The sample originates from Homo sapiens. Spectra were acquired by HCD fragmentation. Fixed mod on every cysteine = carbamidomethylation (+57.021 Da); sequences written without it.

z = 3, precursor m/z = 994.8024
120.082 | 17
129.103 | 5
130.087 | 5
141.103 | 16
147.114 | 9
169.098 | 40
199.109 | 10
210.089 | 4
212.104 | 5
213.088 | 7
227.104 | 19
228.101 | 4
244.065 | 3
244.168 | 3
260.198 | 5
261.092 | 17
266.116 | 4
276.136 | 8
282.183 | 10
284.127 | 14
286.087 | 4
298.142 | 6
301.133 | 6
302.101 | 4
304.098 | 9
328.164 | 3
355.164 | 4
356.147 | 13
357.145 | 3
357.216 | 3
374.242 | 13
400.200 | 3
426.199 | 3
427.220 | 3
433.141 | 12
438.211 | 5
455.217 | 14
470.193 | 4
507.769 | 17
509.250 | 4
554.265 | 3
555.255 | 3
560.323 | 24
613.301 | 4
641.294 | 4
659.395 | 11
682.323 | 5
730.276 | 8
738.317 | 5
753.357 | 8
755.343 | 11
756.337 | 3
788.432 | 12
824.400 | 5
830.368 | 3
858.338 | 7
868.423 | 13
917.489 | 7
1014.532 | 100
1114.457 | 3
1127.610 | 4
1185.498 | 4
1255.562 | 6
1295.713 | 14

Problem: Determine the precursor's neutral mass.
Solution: With 1.00728 as the proton mass, (m/z − 1.00728) × 3 = 2981.385 Da.

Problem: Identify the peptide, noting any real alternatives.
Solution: GDMEPEAGAGAGAAASSAADPAIPEEVWNIK, confident

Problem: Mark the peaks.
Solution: 1014.53 y8; 169.10 int PA; 560.32 y4; 227.10 int EP; 261.09 int ME; 507.77 y8(2+); 141.10 int PA-28; 1295.71 y11; 455.22 int PEEV; 284.13 int ADP; 356.15 int EPE; 374.24 y3; 788.43 y6; 433.14 b4; 755.34 int PEEVWN; 659.40 y5; 199.11 int EP-28; 282.18 int PAI; 304.10 b3; 147.11 y1; 730.28 b7; 917.49 y7; 213.09 int DP; 858.34 b9; 298.14 int PEA; 301.13 int WN; 260.20 y2; 130.09 y1-17; 129.10 y1-18; 1127.61 y9; 355.16 int PEAG; 1185.50 b14; 641.29 int PEEVW; 286.09 b3-18; 426.20 int PEAGA; 1114.46 b13; 400.20 int VWN; 357.22 y3-17